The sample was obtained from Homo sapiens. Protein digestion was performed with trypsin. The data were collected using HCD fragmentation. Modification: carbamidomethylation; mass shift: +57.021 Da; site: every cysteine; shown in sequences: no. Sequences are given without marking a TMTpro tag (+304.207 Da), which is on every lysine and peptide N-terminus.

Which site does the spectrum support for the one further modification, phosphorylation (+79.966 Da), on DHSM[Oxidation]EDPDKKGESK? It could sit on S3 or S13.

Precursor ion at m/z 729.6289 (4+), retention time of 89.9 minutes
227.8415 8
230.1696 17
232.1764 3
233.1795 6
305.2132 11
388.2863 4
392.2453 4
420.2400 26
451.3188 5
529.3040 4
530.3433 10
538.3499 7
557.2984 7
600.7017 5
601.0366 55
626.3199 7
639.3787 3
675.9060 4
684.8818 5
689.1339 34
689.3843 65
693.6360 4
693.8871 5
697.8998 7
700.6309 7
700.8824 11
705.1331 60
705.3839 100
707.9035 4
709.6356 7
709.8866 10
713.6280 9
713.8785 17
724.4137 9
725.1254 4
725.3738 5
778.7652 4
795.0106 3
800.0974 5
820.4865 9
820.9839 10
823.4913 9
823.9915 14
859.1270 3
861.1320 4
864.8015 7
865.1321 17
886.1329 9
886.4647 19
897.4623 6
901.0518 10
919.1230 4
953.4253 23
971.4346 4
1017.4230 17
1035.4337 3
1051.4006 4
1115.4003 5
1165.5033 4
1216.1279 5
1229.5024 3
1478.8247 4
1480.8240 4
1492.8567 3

S3 bears the modification, and the peptide is DHS[Phospho]M[Oxidation]EDPDKKGESK. The signal assigned to y6³⁺ at 530.3433, y8³⁺ at 601.0366 and y8²⁺ at 901.0518 is compatible with S3 and not with S13.

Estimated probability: 99%
Ions assigned:
mz,ion
305.2132,tag ion
392.2453,a1
420.2400,b1
451.3188,y1
529.3040,a2
530.3433,y6³⁺
538.3499,y2
557.2984,b2
601.0366,y8³⁺
626.3199,b3-H3PO4
639.3787,y9³⁺
705.1331,precursor-H3PO4⁴⁺
705.3839,precursor-H3PO4⁴⁺ isotope
713.6280,precursor-CH4SO⁴⁺
713.8785,precursor-CH4SO⁴⁺ isotope
724.4137,y4
725.1254,precursor-H2O⁴⁺
725.3738,precursor-NH3⁴⁺
795.0106,y6²⁺
901.0518,y8²⁺
1017.4230,b6-H3PO4
1051.4006,b6-CH4SO
1115.4003,b6
1229.5024,b8-H3PO4